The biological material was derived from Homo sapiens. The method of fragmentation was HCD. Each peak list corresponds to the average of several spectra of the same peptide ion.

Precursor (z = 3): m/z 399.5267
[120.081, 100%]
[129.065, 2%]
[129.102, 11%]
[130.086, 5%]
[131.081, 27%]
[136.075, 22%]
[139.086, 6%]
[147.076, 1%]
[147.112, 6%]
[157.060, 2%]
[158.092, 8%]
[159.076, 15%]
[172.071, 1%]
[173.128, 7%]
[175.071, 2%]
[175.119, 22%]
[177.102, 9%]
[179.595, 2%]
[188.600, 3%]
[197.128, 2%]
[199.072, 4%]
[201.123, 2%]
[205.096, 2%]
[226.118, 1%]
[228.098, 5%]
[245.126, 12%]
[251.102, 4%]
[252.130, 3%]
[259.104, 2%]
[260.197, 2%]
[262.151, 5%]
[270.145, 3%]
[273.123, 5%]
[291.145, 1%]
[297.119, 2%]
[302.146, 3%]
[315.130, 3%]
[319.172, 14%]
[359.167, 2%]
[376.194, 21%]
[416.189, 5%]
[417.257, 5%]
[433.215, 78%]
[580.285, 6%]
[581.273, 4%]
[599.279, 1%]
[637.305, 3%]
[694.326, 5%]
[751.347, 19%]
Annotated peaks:
y1 +R: 175.12
y2 +S: 262.15
y3 +G: 319.17
y4 +G: 376.19
y4(2+): 188.60
y5 +G: 433.22
y6 +F: 580.29
y7 +G: 637.31
y8 +G: 694.33
y9 +G: 751.35
b2 +SA: 159.08
y1-17: 158.09
y2-17: 245.13
y3-17: 302.15
y4-17: 359.17
y4-18(2+): 179.60
y5-17: 416.19
b3-18: 228.10
b4-18: 315.13
b8-18: 599.28
a2: 131.08
internal SS-28: 147.08
internal SS-18: 157.06
internal GGG: 172.07
internal SL-28: 173.13
internal SS: 175.07
internal GF-28: 177.10
internal SL: 201.12
internal GF: 205.10
internal GGGS: 259.10
imm(F): 120.08
First choice: SASSLGGGFGGGSR [firm]
Theoretical neutral mass: 1195.5582 Da
Share of listed intensity explained: 81%
Bond coverage: 10 of 13
Source protein: Keratin, type I cytoskeletal 9 (KRT9, P35527)
Position in protein: 82-95
Order not fixed by the main ion series: S1-A2, S3-L5